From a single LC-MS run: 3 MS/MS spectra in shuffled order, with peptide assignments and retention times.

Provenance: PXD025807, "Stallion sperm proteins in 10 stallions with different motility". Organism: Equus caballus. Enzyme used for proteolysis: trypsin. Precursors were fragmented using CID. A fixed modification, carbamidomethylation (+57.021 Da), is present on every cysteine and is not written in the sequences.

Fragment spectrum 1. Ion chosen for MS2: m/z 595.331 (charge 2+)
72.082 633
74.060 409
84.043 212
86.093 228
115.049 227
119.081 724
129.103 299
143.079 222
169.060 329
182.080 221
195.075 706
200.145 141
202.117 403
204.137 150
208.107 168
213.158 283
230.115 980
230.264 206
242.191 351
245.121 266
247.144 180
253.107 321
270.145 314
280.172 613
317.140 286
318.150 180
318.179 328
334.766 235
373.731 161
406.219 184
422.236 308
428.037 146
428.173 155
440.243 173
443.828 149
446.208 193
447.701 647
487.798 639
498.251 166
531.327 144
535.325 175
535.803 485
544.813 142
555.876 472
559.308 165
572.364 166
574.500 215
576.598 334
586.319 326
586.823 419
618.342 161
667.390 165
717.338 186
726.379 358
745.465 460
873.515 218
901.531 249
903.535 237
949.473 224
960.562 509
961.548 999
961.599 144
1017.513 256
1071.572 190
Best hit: TQSQPLLAGFK
Assignment confidence: very strong
Could also be: n/a
Fragment assignments: 422.236 y4, 535.325 y5, 745.465 y7, 873.515 y8, 960.562 y9, 544.813 y10(2+), 230.115 b2, 317.140 b3, 129.103 y1-H2O, 1071.572 y10-NH3, 535.803 y10-H2O(2+), 428.173 b4-NH3, 74.060 a1, 202.117 a2, 586.319 p-H2O(2+), 586.823 p-NH3(2+)
Recorded at 19.8 min

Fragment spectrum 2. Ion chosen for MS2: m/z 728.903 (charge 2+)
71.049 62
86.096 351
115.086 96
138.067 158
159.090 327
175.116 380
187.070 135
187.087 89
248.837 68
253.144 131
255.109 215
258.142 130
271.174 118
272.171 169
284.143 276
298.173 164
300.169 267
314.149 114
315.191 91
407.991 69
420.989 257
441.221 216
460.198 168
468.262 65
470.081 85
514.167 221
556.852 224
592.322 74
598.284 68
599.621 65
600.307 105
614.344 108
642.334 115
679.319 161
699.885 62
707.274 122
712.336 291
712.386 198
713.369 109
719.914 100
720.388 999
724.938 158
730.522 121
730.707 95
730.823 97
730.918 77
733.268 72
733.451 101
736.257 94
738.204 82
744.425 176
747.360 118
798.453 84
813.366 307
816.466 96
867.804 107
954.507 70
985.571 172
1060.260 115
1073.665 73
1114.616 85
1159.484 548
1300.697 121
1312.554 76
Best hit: RWEVAALQSQLR
Assignment confidence: very strong
Could also be: n/a
Fragment assignments: 175.116 y1, 744.425 y6, 985.571 y9, 1114.616 y10, 1300.697 y11, 642.334 b5, 713.369 b6, 954.507 b8, 271.174 y2-NH3, 798.453 y7-NH3, 315.191 a2, 720.388 p-NH3(2+), 86.096 immonium L/I, 159.090 immonium W
Recorded at 20.1 min

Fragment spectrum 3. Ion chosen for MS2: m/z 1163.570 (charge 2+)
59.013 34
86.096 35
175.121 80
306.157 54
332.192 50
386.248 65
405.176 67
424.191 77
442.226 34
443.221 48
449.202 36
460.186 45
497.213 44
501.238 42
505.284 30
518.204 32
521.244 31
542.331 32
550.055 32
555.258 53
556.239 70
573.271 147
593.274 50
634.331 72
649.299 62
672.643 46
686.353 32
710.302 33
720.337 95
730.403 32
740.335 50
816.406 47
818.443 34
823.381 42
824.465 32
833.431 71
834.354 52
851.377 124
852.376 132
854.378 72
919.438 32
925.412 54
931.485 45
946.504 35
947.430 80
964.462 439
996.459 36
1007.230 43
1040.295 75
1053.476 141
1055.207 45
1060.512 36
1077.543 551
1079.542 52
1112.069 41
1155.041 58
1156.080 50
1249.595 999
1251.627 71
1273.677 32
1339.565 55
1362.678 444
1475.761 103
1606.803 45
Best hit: LAMQEFMILPVGAANFSEAMR
Assignment confidence: very strong
Could also be: n/a
Fragment assignments: 175.121 y1, 306.157 y2, 593.274 y5, 740.335 y6, 854.378 y7, 925.412 y8, 996.459 y9, 1053.476 y10, 1249.595 y12, 1362.678 y13, 1475.761 y14, 1606.803 y15, 573.271 b5, 720.337 b6, 851.377 b7, 964.462 b8, 1077.543 b9, 1273.677 b11, 555.258 b5-H2O, 556.239 b5-NH3, 834.354 b7-NH3, 947.430 b8-NH3, 1060.512 b9-NH3, 823.381 a7, 1155.041 p-NH3(2+), 405.176 int(QEF), 460.186 int(AMQE), 505.284 int(FMIL), 521.244 int(EFMI), 86.096 immonium L/I, 852.376 b7+i
Recorded at 32.0 min